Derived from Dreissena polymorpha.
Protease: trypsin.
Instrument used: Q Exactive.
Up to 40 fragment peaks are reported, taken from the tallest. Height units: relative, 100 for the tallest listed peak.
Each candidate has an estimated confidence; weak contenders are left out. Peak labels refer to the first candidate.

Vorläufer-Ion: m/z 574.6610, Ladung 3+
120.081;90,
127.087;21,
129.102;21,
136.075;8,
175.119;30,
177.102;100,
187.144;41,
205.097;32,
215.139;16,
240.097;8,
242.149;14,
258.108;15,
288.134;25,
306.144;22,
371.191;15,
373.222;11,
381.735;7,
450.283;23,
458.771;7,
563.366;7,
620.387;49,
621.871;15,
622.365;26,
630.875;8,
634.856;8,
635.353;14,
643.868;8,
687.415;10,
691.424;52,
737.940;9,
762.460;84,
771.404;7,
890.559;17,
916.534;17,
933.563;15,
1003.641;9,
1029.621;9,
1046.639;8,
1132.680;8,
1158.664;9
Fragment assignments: nothing assigned
Candidates, best first: no reliable match